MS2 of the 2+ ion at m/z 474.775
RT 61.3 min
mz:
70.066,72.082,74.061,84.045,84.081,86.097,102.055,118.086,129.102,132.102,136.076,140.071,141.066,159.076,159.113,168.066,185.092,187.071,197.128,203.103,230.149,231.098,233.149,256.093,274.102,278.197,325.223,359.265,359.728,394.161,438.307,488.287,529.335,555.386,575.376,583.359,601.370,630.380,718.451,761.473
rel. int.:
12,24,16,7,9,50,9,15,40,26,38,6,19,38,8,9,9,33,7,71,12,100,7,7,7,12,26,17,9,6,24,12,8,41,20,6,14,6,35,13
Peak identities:
118.086 y1
359.265 y3
555.386 y5
278.197 y5++
718.451 y6
359.728 y6++
231.098 b2
394.161 b3
74.061 a1
203.103 a2
197.128 int(PV)
325.223 int(PVK)
438.307 int(PVKI)
488.287 int(YPVK)
70.066 immonium P
72.082 immonium V
84.045 immonium E-H2O
84.081 immonium K-NH3
86.097 immonium L/I
102.055 immonium E
136.076 immonium Y
Assignment: TEYPVKIV, 99%
Elemental formula: C45H73N9O13 | Bonds covered: 4 of 7 | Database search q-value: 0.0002 | From protein: Nardilysin (NRDC, O43847) | Protein's organism: Homo sapiens | Neutral mass: 947.535 Da

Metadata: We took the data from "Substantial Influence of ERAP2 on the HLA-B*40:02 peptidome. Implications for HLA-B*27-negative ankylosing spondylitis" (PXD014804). Sample species: Homo sapiens. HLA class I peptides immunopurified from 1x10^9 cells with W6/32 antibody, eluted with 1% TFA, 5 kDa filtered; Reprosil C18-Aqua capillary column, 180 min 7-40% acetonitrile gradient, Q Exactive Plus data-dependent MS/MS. Experimental condition: strain: HMy2.C1R transfected with HLA-B*40:02; material: B lymphoblastoid cells; extract: HLA class I-bound peptides (W6/32 immunoaffinity, acid elution). The spectra come from peptides that were not subjected to protease digestion. Fragmentation was done with HCD.